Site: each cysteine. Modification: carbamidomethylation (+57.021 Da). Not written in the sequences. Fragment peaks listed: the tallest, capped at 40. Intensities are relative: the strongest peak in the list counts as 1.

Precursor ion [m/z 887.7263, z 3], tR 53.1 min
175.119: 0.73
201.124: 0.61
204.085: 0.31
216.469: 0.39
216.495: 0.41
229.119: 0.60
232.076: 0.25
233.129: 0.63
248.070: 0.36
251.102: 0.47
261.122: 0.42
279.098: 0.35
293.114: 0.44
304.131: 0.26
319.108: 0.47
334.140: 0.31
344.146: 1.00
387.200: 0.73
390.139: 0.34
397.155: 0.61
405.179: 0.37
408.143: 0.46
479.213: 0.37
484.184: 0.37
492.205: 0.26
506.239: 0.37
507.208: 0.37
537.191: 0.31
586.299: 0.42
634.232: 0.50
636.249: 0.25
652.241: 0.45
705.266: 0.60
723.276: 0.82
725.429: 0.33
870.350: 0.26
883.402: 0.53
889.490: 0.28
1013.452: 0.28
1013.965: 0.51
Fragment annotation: y1 = 175.119, y3 = 387.200, y6 = 725.429, y16^2 = 883.402, y18^2 = 1013.452, b2 = 229.119, b3 = 344.146, b4 = 507.208, b5 = 636.249, a2 = 201.124, a4 = 479.213, internal EDY = 408.143
Candidate peptides: {"VEDYEPYPDDGTGYGDYPKLPDR": "90%"}
Mods: none
Theoretical neutral mass: 2660.1555 Da
Mass error: +0.6 ppm
Matched intensity: 35%
Protein match: NADH dehydrogenase [ubiquinone] 1 beta subcomplex subunit 8, mitochondrial (NDUFB8, Q02372)
Location: 59-81
Protein's organism: Bos taurus
Observed mass: 2660.157 Da
Order not shown by the fragments: V1-E2, P6-Y7, P8-Y17, P18-L20, P21-D22

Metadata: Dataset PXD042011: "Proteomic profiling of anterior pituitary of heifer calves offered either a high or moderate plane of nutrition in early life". Organism(s): Bos taurus. Sample details: material: anterior pituitary; time: 21 weeks of age. Enzyme: trypsin. Mass spectrometer Q Exactive HF, fragmentation HCD.